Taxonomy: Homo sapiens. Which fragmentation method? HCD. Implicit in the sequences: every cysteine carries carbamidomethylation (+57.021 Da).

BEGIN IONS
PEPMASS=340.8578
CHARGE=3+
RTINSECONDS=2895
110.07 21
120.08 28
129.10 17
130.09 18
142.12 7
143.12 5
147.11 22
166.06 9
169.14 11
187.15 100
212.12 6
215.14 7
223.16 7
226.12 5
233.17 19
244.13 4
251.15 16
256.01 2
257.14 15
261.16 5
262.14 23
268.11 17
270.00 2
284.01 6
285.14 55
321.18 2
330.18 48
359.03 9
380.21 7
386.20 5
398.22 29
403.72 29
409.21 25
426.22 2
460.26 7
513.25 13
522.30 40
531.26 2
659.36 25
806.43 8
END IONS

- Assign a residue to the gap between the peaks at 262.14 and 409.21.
  Peak-to-peak difference 147.07; matches phenylalanine (F), residue mass 147.07.

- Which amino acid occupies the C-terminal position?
  Lysine (K)

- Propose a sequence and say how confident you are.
  - TIFHLFDK 99%

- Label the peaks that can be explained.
  110.07: imm. H | 120.08: imm. F | 129.10: y1-H2O | 130.09: y1-NH3 | 147.11: y1 | 187.15: a2 | 215.14: b2 | 223.16: internal HL-CO | 233.17: internal IF-CO | 244.13: y2-H2O | 251.15: internal HL | 257.14: internal FH-CO | 261.16: internal IF | 262.14: y2 | 285.14: internal FH | 321.18: y5-H2O++ | 330.18: y5++ | 380.21: b6++ | 398.22: internal IFH | 403.72: y6++ | 409.21: y3 | 460.26: y7++ | 513.25: internal HLFD | 522.30: y4 | 659.36: y5 | 806.43: y6

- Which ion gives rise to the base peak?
  The identity of the m/z 187.15 peak is a2: the first 2 residues (TI), charge 1+, minus CO.

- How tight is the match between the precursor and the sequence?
  Error in ppm: +7.4 (calculated m/z 340.8553).